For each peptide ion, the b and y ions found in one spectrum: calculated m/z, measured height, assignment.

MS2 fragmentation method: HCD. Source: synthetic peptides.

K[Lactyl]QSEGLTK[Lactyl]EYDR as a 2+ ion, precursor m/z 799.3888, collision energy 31
175.119 [26] (y1)
290.146 [6] (y2)
329.182 [65] (b2)
416.214 [16] (b3)
442.211 [1] (y6++)
453.209 [15] (y3)
498.753 [1] (y7++)
545.257 [4] (b4)
582.252 [19] (y4)
602.278 [1] (b5)
635.302 [2] (y10++)
699.331 [2] (y11++)
715.362 [2] (b6)
782.368 [26] (y5)
816.410 [2] (b7)
883.416 [32] (y6)
996.500 [8] (y7)
1016.526 [1] (b8)
1053.521 [46] (y8)
1182.564 [18] (y9)
1269.596 [100] (y10)
1397.654 [10] (y11)
1423.659 [1] (b11)

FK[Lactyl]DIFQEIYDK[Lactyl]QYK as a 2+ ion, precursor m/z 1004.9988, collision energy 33
147.113 [5] (y1)
310.176 [11] (y2)
348.192 [51] (b2)
438.235 [9] (y3)
463.219 [100] (b3)
547.282 [6] (b8++)
576.303 [11] (b4)
638.351 [32] (y4)
723.371 [1] (b5)
753.378 [21] (y5)
916.441 [35] (y6)
980.472 [2] (b7)
1029.525 [20] (y7)
1158.568 [19] (y8)
1286.626 [16] (y9)
1433.695 [26] (y10)
1546.779 [5] (y11)
1661.806 [12] (y12)

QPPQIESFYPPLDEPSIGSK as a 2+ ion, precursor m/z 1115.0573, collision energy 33
147.113 [7] (y1)
226.119 [44] (b2)
234.145 [4] (y2)
291.166 [18] (y3)
323.171 [12] (b3)
404.250 [7] (y4)
491.282 [3] (y5)
588.335 [56] (y6)
717.378 [20] (y7)
832.405 [9] (y8)
1042.542 [15] (y10)
1051.028 [4] (y19++)
1090.520 [4] (b9)
1139.594 [100] (y11)
1284.626 [4] (b11)
1302.658 [19] (y12)
1449.726 [5] (y13)
1536.758 [5] (y14)